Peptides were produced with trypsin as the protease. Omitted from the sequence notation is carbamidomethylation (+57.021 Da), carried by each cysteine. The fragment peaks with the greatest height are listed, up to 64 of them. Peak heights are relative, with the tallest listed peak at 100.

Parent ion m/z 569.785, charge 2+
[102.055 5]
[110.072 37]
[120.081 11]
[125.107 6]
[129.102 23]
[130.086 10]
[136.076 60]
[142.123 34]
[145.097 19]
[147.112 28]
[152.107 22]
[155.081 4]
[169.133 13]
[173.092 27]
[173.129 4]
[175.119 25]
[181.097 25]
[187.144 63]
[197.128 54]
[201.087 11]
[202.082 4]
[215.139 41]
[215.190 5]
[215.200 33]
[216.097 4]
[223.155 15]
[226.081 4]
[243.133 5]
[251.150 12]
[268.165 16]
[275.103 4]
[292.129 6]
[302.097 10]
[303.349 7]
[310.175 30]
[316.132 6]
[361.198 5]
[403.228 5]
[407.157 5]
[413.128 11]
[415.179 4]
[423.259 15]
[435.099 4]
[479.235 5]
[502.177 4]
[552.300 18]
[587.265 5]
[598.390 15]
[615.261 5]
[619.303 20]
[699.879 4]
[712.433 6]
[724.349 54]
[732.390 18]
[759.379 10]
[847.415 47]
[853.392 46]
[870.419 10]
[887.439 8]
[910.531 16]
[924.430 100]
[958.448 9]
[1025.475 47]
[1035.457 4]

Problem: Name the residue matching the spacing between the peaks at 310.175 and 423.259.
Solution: The difference is 113.084, which corresponds to leucine or isoleucine (L/I), residue mass 113.084.

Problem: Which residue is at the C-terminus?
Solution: Residue: lysine (K).

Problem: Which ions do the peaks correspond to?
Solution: 102.055 is imm E, 129.102 is y1-H2O, 130.086 is y1-NH3, 136.076 is imm Y, 145.097 is internal TA-CO, 147.112 is y1, 155.081 is internal TA-H2O, 173.092 is internal TA, 187.144 is a2, 197.128 is b2-H2O, 201.087 is internal AE, 215.139 is b2, 243.133 is internal EL, 268.165 is b3-H2O, 302.097 is internal EGD, 310.175 is y2, 415.179 is internal GDEL, 423.259 is y3, 552.300 is y4, 587.265 is b6, 724.349 is y6, 853.392 is y7, 924.430 is y8, 1025.475 is y9

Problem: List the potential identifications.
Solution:
* LTAEGDELYK - 0.99

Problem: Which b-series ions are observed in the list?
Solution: b2 and b6.

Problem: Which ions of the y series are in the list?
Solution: y1, y2, y3, y4, y6, y7, y8 and y9.